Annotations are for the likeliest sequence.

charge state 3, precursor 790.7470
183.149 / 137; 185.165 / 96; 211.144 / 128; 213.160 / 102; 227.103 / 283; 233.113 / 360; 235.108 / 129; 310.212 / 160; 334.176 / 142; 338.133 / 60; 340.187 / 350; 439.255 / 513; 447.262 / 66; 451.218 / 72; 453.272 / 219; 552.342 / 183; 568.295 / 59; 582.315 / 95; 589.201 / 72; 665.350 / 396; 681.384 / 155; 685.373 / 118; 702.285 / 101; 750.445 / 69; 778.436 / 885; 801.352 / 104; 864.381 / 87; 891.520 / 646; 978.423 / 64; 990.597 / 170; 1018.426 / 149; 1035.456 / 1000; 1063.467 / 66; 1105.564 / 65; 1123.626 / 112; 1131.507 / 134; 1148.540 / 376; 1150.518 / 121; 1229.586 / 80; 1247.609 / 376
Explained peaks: 233.113 -> y2 +VD | 685.373 -> y6 | 1123.626 -> y10 | 235.108 -> b2 +YA | 334.176 -> b3 +V | 447.262 -> b4 +I | 1035.456 -> b9 | 1148.540 -> b10 +L | 1247.609 -> b11 +V | 1018.426 -> b9-NH3 | 1131.507 -> b10-NH3 | 310.212 -> LVP internal | 340.187 -> PEI internal | 439.255 -> PIVE internal | 453.272 -> PEIL internal | 552.342 -> PEILV internal | 665.350 -> PIVEPE internal
Putative peptide: YAVIC[Carbamidomethyl]QENGLVPIVEPEILVD - very high, 99%
Modified residues: carbamidomethylation on C5 | Chemical formula: C107H172N24O34S | Calculated monoisotopic mass: 2369.2188 Da | Matched intensity: 56% | Bonds covered: 8 of 20 | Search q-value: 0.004 | Observed mass: 2369.219 Da | Termini: one end was not made by the enzyme | Order taken from the database: Y1-A2, C5-G9, P12-E15, P16-L19, V20-D21

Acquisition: The sample was taken from Arabidopsis thaliana. Sample conditions: strain: Col-0; material: root; treatment: biotin 150 µM, 1 h; extract: streptavidin pull-down of biotinylated proteins. The proteins were cleaved with trypsin. Tandem mass spectra were obtained on Q Exactive HF. Note that fragments of known charge are reported as if singly charged.